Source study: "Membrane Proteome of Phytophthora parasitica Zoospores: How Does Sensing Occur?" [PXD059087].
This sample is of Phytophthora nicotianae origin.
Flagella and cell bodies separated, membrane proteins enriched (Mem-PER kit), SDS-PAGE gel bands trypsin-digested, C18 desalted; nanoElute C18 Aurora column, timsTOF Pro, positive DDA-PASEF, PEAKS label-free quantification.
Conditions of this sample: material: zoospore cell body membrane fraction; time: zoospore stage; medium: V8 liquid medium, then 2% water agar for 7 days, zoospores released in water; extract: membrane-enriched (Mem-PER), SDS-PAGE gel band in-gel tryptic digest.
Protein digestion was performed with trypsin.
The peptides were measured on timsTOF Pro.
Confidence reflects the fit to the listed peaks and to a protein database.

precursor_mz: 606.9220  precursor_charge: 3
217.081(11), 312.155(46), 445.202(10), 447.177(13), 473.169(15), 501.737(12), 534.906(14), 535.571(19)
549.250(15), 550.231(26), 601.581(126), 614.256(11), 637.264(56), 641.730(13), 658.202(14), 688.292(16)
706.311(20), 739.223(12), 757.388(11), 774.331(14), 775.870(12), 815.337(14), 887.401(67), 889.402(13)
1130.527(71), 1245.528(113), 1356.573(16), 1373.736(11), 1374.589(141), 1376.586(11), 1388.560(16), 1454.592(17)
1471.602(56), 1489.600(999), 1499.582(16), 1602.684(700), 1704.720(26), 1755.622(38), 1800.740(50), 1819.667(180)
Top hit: DTIDEDGWLHSGDC[+71.0371]GK
Probability correct: 70%
Not ruled out: none of these, 30%
Fragment matches: {"b2": 217.081, "b3-H2O": 312.155, "y5": 550.231, "y11-H2O²⁺": 614.256, "y6": 637.264, "y7": 774.331, "y8": 887.401, "y10": 1130.527, "y11": 1245.528, "y12-H2O": 1356.573, "y12": 1374.589, "y13-H2O": 1471.602, "y13": 1489.600, "y14": 1602.684}